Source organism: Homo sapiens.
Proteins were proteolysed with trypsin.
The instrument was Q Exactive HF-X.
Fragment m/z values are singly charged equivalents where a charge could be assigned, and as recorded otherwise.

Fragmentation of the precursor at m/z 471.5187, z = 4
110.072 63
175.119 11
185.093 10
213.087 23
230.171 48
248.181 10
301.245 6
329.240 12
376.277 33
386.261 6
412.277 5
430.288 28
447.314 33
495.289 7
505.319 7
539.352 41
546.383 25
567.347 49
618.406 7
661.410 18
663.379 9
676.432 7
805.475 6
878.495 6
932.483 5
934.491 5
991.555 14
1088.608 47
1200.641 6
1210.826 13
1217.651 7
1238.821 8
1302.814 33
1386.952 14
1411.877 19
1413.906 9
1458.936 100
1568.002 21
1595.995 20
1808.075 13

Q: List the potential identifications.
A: [+229.1629]-VTHVEPWEK[+229.1629]GSR
Confidence in the match: high

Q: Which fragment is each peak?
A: imm. H 110.072 | y1+ 175.119 | tag ion 230.171 | a1+ 301.245 | b1+ 329.240 | b2-H2O+ 412.277 | b2+ 430.288 | a3+ 539.352 | b3+ 567.347 | y4+ 676.432 | y5+ 805.475 | y6+ 991.555 | y7+ 1088.608 | y8+ 1217.651

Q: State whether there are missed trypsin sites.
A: The peptide has 1, after K9.

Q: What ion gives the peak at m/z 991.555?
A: What appears at m/z 991.555 is y6+, namely the last 6 residues (WEKGSR), charge 1+.

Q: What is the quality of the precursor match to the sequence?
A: The mass error is -0.5 ppm, as the calculated m/z is 471.5189.

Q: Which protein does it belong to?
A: Pre-mRNA-splicing factor 38B (PRPF38B, Q5VTL8), residues 93 to 104.